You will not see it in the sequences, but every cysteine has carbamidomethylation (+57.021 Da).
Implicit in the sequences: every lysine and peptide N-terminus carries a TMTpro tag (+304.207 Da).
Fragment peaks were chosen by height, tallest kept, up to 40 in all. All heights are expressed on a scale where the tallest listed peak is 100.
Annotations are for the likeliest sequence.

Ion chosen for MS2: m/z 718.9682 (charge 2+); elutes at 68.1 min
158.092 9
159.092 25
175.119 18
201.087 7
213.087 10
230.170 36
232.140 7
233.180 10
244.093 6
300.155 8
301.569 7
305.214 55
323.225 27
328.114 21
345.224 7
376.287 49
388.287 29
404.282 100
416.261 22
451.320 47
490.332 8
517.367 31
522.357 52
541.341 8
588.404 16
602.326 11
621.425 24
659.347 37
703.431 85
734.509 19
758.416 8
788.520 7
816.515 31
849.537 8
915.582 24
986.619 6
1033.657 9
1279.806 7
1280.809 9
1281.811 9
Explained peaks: 451.320 = y1, 522.357 = y2, 621.425 = y3, 734.509 = y4, 849.537 = y5, 1033.657 = y7, 404.282 = b1, 517.367 = b2, 588.404 = b3, 703.431 = b4, 816.515 = b5, 915.582 = b6, 986.619 = b7, 376.287 = a1, 788.520 = a5, 300.155 = LAD internal, 305.214 = cleaved tag
Best match: VLADIVAK, probability 99%
Formula: C54[13C]14H119N11[15N]4O17 | Mass error: -2.9 ppm | Share of listed intensity explained: 63% | Bond coverage: 7 of 7 | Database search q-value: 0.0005 | Order not shown by the fragments: none

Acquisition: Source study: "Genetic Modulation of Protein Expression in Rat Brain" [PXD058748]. Sample: Rattus norvegicus. Protein digestion was performed with trypsin. Which instrument and fragmentation? Orbitrap Fusion and HCD.